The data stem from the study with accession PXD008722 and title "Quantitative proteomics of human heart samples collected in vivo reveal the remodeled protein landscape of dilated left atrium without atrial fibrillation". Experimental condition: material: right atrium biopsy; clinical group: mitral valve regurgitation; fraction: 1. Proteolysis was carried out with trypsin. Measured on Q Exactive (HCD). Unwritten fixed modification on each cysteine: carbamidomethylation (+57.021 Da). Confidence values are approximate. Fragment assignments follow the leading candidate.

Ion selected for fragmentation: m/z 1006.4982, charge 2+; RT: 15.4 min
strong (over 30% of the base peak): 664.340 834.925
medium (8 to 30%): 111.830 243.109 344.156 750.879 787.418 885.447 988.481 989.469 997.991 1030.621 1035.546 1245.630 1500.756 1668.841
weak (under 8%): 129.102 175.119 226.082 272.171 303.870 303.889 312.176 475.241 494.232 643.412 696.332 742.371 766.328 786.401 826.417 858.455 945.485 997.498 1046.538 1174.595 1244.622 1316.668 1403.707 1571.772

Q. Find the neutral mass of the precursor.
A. That works out to 2010.982 Da: (m/z − 1.00728) × 2.

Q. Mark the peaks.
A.
175.119 → y1 +R
312.176 → y2 +H
475.241 → y3 +Y
787.418 → y6 +PSK
858.455 → y7 +A
945.485 → y8 +S
1046.538 → y9 +T
1174.595 → y10 +Q
1245.630 → y11 +A
1316.668 → y12 +A
1403.707 → y13 +S
1500.756 → y14 +P
750.879 → y14(2+)
786.401 → y15(2+) +A
1668.841 → y16 +P
834.925 → y16(2+)
885.447 → y17(2+) +T
243.109 → b2 +NQ
344.156 → b3 +T
696.332 → b7
742.371 → y14-NH3(2+)
826.417 → y16-NH3(2+)
226.082 → b2-NH3
494.232 → b5-H2O
997.498 → precursor-H2O(2+)
997.991 → precursor-NH3(2+)

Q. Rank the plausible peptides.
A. NQTPAPSAAQTSAPSKYHR
Match confidence: 99%
Other contenders: none

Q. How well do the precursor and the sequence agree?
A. We calculate m/z 1006.5009, so the error is -2.6 ppm.

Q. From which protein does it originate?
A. Disco-interacting protein 2 homolog B (DIP2B, Q9P265), residues 69 to 87.

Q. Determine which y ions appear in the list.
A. y1, y2, y3, y6, y7, y8, y9, y10, y11, y12, y13, y14, y15, y16 and y17.